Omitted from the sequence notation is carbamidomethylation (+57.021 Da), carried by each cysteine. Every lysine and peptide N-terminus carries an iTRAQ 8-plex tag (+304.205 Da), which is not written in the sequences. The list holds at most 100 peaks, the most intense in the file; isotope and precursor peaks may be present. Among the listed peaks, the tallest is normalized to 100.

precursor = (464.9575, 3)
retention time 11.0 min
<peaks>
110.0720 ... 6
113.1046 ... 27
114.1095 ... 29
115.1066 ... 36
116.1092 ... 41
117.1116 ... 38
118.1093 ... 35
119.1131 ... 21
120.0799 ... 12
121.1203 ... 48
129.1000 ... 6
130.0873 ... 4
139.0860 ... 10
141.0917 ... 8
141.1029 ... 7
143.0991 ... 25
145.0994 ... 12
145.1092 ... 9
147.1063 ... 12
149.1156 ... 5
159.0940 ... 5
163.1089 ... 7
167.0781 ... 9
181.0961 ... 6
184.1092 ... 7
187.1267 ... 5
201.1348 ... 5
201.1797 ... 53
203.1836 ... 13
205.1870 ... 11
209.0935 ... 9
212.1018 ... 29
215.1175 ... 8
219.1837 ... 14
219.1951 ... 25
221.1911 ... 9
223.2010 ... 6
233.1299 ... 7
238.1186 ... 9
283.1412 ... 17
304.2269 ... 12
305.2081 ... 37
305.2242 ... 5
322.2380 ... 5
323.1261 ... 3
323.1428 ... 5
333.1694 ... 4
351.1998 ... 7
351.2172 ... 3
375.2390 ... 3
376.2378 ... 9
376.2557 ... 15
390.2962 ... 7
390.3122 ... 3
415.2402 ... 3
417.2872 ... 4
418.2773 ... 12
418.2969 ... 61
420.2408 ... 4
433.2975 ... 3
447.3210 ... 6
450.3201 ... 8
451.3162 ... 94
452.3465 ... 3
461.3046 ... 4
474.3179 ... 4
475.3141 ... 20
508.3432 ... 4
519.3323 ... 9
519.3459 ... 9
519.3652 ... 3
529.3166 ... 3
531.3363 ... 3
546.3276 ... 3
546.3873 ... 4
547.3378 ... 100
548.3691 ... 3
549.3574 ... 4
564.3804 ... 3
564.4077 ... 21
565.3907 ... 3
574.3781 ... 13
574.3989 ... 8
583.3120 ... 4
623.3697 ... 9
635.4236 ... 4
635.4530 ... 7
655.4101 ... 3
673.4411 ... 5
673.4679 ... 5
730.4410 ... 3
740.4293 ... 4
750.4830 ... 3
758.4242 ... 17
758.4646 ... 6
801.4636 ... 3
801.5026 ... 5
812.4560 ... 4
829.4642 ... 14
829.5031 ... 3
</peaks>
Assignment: LEPNAIK
Posterior probability: 0.99
Modifications: only the fixed ones; Share of listed intensity explained: 50%; Backbone bonds with an ion: 6 of 6; Observed mass: 1391.851 Da; Residues whose order the peaks leave open: none
Annotated peaks:
451.3162,y1
564.4077,y2
375.2390,y4^2
418.2969,b1
547.3378,b2
758.4242,b4
829.4642,b5
546.3873,y2-H2O
829.5031,y5-NH3
529.3166,b2-H2O
740.4293,b4-H2O
812.4560,b5-NH3
390.2962,a1
519.3459,a2
730.4410,a4
283.1412,PNA internal
113.1046,tag reporter
114.1095,tag reporter
115.1066,tag reporter
116.1092,tag reporter
117.1116,tag reporter
118.1093,tag reporter
119.1131,tag reporter
121.1203,tag reporter

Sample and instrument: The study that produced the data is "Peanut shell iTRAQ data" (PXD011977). The analysed material came from Arachis hypogaea. Conditions of this sample: run type: fraction series; material: shell; extract: high-pH reversed-phase peptide fraction; itraq channels: mixed treatment conditions. The enzyme used for digestion was trypsin. Recorded on TripleTOF 5600.